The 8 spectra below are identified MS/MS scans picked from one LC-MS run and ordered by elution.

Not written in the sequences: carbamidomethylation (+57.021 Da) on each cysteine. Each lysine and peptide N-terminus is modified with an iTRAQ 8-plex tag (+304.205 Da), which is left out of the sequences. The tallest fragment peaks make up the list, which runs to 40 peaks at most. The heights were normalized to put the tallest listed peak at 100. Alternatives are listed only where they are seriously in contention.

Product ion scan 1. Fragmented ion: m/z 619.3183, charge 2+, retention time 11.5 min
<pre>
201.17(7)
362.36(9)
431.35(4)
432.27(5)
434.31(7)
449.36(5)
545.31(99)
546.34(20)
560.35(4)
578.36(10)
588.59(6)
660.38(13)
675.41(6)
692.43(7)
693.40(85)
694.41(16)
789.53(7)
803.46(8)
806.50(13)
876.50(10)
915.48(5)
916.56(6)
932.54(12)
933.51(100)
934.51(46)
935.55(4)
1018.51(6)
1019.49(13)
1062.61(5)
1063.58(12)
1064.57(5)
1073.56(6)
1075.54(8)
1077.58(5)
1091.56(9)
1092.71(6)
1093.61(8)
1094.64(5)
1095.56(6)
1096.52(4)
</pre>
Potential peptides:
1) GSEDIQER, probability 99%
Precursor error: -2.6 ppm
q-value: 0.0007
Assigned peaks:
<pre>
201.17(7) "n/a"
362.36(9) "b1"
431.35(4) "b2-H2O"
432.27(5) "y3"
434.31(7) "n/a"
449.36(5) "b2"
545.31(99) "y4"
546.34(20) "y4 isotope"
560.35(4) "b3-H2O"
578.36(10) "b3"
588.59(6) "n/a"
660.38(13) "y5"
675.41(6) "b4-H2O"
692.43(7) "n/a"
693.40(85) "b4"
694.41(16) "b4 isotope"
789.53(7) "n/a"
803.46(8) "n/a"
806.50(13) "b5"
876.50(10) "y7"
915.48(5) "n/a"
916.56(6) "b6-H2O"
932.54(12) "n/a"
933.51(100) "n/a"
934.51(46) "n/a"
935.55(4) "n/a"
1018.51(6) "n/a"
1019.49(13) "n/a"
1062.61(5) "n/a"
1063.58(12) "b7"
1064.57(5) "b7 isotope"
1073.56(6) "n/a"
1075.54(8) "n/a"
1077.58(5) "n/a"
1091.56(9) "n/a"
1092.71(6) "n/a"
1093.61(8) "n/a"
1094.64(5) "n/a"
1095.56(6) "n/a"
1096.52(4) "n/a"
</pre>

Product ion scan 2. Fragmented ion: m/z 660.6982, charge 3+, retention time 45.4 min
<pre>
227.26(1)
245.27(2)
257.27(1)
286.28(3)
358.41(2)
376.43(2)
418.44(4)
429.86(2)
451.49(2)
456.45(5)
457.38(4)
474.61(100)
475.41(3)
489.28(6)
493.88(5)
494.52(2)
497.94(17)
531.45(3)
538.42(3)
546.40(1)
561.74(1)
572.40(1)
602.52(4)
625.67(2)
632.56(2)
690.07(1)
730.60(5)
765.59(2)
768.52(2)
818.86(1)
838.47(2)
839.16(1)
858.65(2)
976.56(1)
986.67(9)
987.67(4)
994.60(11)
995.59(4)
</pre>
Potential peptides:
1) ALLQQQPEDDSK, probability 99%
Precursor error: -2.9 ppm
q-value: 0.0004
Assigned peaks:
<pre>
227.26(1) "n/a"
245.27(2) "n/a"
257.27(1) "n/a"
286.28(3) "n/a"
358.41(2) "n/a"
376.43(2) "n/a"
418.44(4) "n/a"
429.86(2) "n/a"
451.49(2) "y1"
456.45(5) "n/a"
457.38(4) "n/a"
474.61(100) "n/a"
475.41(3) "n/a"
489.28(6) "n/a"
493.88(5) "b6++"
494.52(2) "n/a"
497.94(17) "y6++"
531.45(3) "n/a"
538.42(3) "y2"
546.40(1) "n/a"
561.74(1) "n/a"
572.40(1) "n/a"
602.52(4) "b3"
625.67(2) "n/a"
632.56(2) "n/a"
690.07(1) "n/a"
730.60(5) "b4"
765.59(2) "b11++"
768.52(2) "y4"
818.86(1) "n/a"
838.47(2) "n/a"
839.16(1) "n/a"
858.65(2) "b5"
976.56(1) "n/a"
986.67(9) "b6"
987.67(4) "b6 isotope"
994.60(11) "y6"
995.59(4) "y6 isotope"
</pre>

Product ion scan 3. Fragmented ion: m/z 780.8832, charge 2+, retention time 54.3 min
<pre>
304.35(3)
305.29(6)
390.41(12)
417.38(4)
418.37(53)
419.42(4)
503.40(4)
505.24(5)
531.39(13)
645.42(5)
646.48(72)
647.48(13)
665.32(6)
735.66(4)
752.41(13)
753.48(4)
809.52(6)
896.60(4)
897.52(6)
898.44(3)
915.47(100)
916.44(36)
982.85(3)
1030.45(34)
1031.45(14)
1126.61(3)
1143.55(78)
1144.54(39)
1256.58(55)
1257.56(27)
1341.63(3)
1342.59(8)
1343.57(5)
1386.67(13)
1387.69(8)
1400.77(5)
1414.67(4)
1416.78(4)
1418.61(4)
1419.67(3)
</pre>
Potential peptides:
1) ILDYSCSQDR, probability 99%
Precursor error: -2.4 ppm
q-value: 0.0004
Assigned peaks:
<pre>
304.35(3) "n/a"
305.29(6) "n/a"
390.41(12) "a1"
417.38(4) "n/a"
418.37(53) "b1"
419.42(4) "b1 isotope"
503.40(4) "a2"
505.24(5) "y4"
531.39(13) "b2"
645.42(5) "n/a"
646.48(72) "b3"
647.48(13) "b3 isotope"
665.32(6) "y5"
735.66(4) "n/a"
752.41(13) "y6"
753.48(4) "y6 isotope"
809.52(6) "b4"
896.60(4) "b5"
897.52(6) "y7-H2O"
898.44(3) "n/a"
915.47(100) "y7"
916.44(36) "y7 isotope"
982.85(3) "n/a"
1030.45(34) "y8"
1031.45(14) "y8 isotope"
1126.61(3) "n/a"
1143.55(78) "y9"
1144.54(39) "y9 isotope"
1256.58(55) "n/a"
1257.56(27) "n/a"
1341.63(3) "n/a"
1342.59(8) "n/a"
1343.57(5) "n/a"
1386.67(13) "b9"
1387.69(8) "b9 isotope"
1400.77(5) "n/a"
1414.67(4) "n/a"
1416.78(4) "n/a"
1418.61(4) "n/a"
1419.67(3) "n/a"
</pre>

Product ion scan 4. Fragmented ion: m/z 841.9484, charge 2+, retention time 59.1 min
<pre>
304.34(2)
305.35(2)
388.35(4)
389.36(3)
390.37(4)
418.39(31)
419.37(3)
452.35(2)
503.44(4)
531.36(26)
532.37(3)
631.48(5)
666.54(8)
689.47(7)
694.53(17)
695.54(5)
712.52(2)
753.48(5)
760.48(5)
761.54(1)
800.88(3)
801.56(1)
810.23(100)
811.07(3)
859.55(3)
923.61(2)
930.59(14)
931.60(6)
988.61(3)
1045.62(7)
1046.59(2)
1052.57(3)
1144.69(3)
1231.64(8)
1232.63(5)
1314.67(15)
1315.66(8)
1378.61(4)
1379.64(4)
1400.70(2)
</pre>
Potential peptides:
1) M[Oxidation]SVDAVEIETLR, probability 90%
Precursor error: -2.4 ppm
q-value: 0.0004
Assigned peaks:
<pre>
304.34(2) "n/a"
305.35(2) "n/a"
388.35(4) "n/a"
389.36(3) "n/a"
390.37(4) "n/a"
418.39(31) "n/a"
419.37(3) "n/a"
452.35(2) "b1"
503.44(4) "n/a"
531.36(26) "n/a"
532.37(3) "n/a"
631.48(5) "y5"
666.54(8) "n/a"
689.47(7) "n/a"
694.53(17) "n/a"
695.54(5) "n/a"
712.52(2) "n/a"
753.48(5) "b4"
760.48(5) "y6"
761.54(1) "y6 isotope"
800.88(3) "n/a"
801.56(1) "n/a"
810.23(100) "n/a"
811.07(3) "n/a"
859.55(3) "y7"
923.61(2) "b6"
930.59(14) "y8"
931.60(6) "y8 isotope"
988.61(3) "n/a"
1045.62(7) "y9"
1046.59(2) "y9 isotope"
1052.57(3) "b7"
1144.69(3) "y10"
1231.64(8) "y11"
1232.63(5) "y11 isotope"
1314.67(15) "n/a"
1315.66(8) "n/a"
1378.61(4) "n/a"
1379.64(4) "n/a"
1400.70(2) "n/a"
</pre>

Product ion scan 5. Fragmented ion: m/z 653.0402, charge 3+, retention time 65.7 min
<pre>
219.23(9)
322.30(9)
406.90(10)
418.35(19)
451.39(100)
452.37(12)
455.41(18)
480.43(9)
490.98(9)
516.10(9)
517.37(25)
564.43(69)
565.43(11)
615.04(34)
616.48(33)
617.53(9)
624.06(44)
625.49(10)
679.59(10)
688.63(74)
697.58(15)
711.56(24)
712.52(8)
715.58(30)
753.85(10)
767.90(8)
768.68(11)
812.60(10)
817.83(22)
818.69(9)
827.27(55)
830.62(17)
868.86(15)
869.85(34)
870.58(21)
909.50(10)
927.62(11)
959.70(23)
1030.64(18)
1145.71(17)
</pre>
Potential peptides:
1) IVVVDEADTM[Oxidation]LK, probability 99%
Precursor error: -3.8 ppm
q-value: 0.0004
Assigned peaks:
<pre>
219.23(9) "n/a"
322.30(9) "n/a"
406.90(10) "y4++"
418.35(19) "b1"
451.39(100) "y1"
452.37(12) "y1 isotope"
455.41(18) "n/a"
480.43(9) "b6++"
490.98(9) "y6-H2O++"
516.10(9) "b7++"
517.37(25) "b2"
564.43(69) "y2"
565.43(11) "y2 isotope"
615.04(34) "b9-H2O++"
616.48(33) "b3"
617.53(9) "b3 isotope"
624.06(44) "b9++"
625.49(10) "n/a"
679.59(10) "n/a"
688.63(74) "b10-H2O++"
697.58(15) "b4-H2O or b10++"
711.56(24) "y3"
712.52(8) "y3 isotope"
715.58(30) "b4"
753.85(10) "b11++"
767.90(8) "n/a"
768.68(11) "n/a"
812.60(10) "y4 or b5-H2O"
817.83(22) "n/a"
818.69(9) "n/a"
827.27(55) "n/a"
830.62(17) "b5"
868.86(15) "n/a"
869.85(34) "n/a"
870.58(21) "n/a"
909.50(10) "y5-H2O"
927.62(11) "y5"
959.70(23) "b6"
1030.64(18) "b7"
1145.71(17) "b8"
</pre>

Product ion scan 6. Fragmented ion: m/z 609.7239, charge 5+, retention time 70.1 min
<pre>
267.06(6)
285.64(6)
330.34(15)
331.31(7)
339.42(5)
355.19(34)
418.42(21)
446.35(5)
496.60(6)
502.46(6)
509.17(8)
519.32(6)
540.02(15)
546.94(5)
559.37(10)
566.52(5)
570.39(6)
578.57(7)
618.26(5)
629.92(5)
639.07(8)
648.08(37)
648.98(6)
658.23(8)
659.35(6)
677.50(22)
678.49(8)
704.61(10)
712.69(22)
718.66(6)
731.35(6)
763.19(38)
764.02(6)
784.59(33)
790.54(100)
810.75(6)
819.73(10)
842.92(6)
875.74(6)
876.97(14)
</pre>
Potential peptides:
1) ITSAPDM[Oxidation]EEILTESESKLDGVR, probability 99%
Precursor error: -0.4 ppm
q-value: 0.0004
Assigned peaks:
<pre>
267.06(6) "n/a"
285.64(6) "n/a"
330.34(15) "n/a"
331.31(7) "n/a"
339.42(5) "n/a"
355.19(34) "n/a"
418.42(21) "b1"
446.35(5) "y4"
496.60(6) "n/a"
502.46(6) "n/a"
509.17(8) "y11+++"
519.32(6) "b2"
540.02(15) "y7++"
546.94(5) "n/a"
559.37(10) "y5"
566.52(5) "n/a"
570.39(6) "n/a"
578.57(7) "n/a"
618.26(5) "n/a"
629.92(5) "n/a"
639.07(8) "n/a"
648.08(37) "y9++ or b9++"
648.98(6) "n/a"
658.23(8) "n/a"
659.35(6) "n/a"
677.50(22) "b4"
678.49(8) "b4 isotope"
704.61(10) "b10++"
712.69(22) "y10++"
718.66(6) "n/a"
731.35(6) "n/a"
763.19(38) "y11++"
764.02(6) "n/a"
784.59(33) "n/a"
790.54(100) "y18+++"
810.75(6) "n/a"
819.73(10) "y12++"
842.92(6) "n/a"
875.74(6) "n/a"
876.97(14) "n/a"
</pre>

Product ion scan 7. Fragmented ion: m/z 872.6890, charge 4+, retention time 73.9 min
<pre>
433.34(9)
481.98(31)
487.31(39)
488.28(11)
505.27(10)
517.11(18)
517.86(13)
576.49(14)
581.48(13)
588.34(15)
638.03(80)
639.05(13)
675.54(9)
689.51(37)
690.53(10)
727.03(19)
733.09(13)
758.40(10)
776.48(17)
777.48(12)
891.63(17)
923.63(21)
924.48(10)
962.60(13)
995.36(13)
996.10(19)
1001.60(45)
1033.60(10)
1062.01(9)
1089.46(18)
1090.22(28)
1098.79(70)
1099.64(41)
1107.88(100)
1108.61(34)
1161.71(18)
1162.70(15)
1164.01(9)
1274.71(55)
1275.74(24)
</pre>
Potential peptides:
1) TVAISDAAQLPQDYCTTPGGTLFSTTPGGTR, probability 90%
Precursor error: +0.7 ppm
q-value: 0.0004
Assigned peaks:
<pre>
433.34(9) "n/a"
481.98(31) "b7++"
487.31(39) "y5"
488.28(11) "y5 isotope"
505.27(10) "b2"
517.11(18) "n/a"
517.86(13) "n/a"
576.49(14) "b3"
581.48(13) "n/a"
588.34(15) "y6"
638.03(80) "b10++"
639.05(13) "n/a"
675.54(9) "n/a"
689.51(37) "y7 or b4"
690.53(10) "n/a"
727.03(19) "n/a"
733.09(13) "n/a"
758.40(10) "y8-H2O or b5-H2O"
776.48(17) "y8 or b5"
777.48(12) "n/a"
891.63(17) "b6"
923.63(21) "y9"
924.48(10) "y9 isotope"
962.60(13) "b7"
995.36(13) "y19++"
996.10(19) "n/a"
1001.60(45) "n/a"
1033.60(10) "b8"
1062.01(9) "n/a"
1089.46(18) "n/a"
1090.22(28) "n/a"
1098.79(70) "y21-H2O++"
1099.64(41) "n/a"
1107.88(100) "y21++"
1108.61(34) "n/a"
1161.71(18) "b9"
1162.70(15) "b9 isotope"
1164.01(9) "y22++"
1274.71(55) "b10"
1275.74(24) "b10 isotope"
</pre>

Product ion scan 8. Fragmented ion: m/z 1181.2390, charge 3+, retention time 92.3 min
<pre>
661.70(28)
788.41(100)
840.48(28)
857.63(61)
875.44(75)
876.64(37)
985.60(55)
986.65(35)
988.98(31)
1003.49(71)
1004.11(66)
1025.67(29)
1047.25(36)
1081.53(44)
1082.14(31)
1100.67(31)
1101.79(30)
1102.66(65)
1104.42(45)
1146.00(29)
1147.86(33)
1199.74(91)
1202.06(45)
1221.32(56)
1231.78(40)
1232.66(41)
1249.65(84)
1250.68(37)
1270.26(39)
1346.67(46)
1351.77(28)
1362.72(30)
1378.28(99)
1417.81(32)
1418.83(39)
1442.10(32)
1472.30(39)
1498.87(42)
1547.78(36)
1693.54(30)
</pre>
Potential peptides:
1) LYYIGGEVFAECLSDSAIFVQSPNCNQR, probability 90%
Precursor error: -0.2 ppm
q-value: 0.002
Assigned peaks:
<pre>
661.70(28) "n/a"
788.41(100) "y6"
840.48(28) "b4-NH3"
857.63(61) "b4"
875.44(75) "y7"
876.64(37) "n/a"
985.60(55) "n/a"
986.65(35) "n/a"
988.98(31) "n/a"
1003.49(71) "y8"
1004.11(66) "n/a"
1025.67(29) "n/a"
1047.25(36) "n/a"
1081.53(44) "n/a"
1082.14(31) "n/a"
1100.67(31) "b7"
1101.79(30) "n/a"
1102.66(65) "y9"
1104.42(45) "n/a"
1146.00(29) "n/a"
1147.86(33) "n/a"
1199.74(91) "b8"
1202.06(45) "n/a"
1221.32(56) "n/a"
1231.78(40) "n/a"
1232.66(41) "n/a"
1249.65(84) "y10"
1250.68(37) "y10 isotope"
1270.26(39) "b20++"
1346.67(46) "b9"
1351.77(28) "n/a"
1362.72(30) "y11"
1378.28(99) "n/a"
1417.81(32) "b10"
1418.83(39) "n/a"
1442.10(32) "n/a"
1472.30(39) "n/a"
1498.87(42) "n/a"
1547.78(36) "n/a"
1693.54(30) "n/a"
</pre>

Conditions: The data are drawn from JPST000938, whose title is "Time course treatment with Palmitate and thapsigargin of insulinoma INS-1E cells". Sample from Rattus rattus. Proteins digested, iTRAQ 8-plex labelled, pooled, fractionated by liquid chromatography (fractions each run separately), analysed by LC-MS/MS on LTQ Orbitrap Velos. Recorded for this sample: material: INS-1E insulinoma cells; strain: INS-1E. Digested with trypsin. Fragmentation: CID; instrument: LTQ Orbitrap Velos. Fragments were measured at unit resolution, so match them within 0.5 m/z.